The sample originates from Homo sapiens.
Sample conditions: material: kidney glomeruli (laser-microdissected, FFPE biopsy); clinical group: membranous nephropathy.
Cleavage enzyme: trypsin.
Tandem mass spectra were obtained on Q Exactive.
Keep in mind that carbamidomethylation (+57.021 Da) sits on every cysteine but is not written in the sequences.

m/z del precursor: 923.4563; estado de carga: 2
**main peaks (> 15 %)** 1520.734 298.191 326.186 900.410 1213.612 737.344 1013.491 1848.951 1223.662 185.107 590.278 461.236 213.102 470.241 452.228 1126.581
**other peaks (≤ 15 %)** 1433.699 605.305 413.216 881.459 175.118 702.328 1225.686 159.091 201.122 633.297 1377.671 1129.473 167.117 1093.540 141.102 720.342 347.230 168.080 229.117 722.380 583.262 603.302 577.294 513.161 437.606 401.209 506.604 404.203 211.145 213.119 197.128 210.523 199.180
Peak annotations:
ion	m/z
y4	461.236
y5 +E	590.278
y6 +F	737.344
y7 +Y	900.410
y8 +L	1013.491
y9 +L	1126.581
y10 +S	1213.612
y12 +GY	1433.699
y13 +S	1520.734
b2 +(+26)-LW	326.186
b3 +S	413.216
b4 +G	470.241
b5 +Y	633.297
b6 +S	720.342
b4-H2O	452.228
b6-H2O	702.328
a2	298.191
a5	605.305
internal SL	201.122
immonium W	159.091
Candidate sequences: {"(+26)-LWSGYSLLYFEGQEK": 0.85}
Modified residues: an acetaldehyde adduct on the N-terminus
Precursor mass error: -0.2 ppm
Intensity explained: 75%
Backbone bonds with an ion: 10 of 14
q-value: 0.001
Protein's organism: Homo sapiens
Precursor neutral mass: 1844.898 Da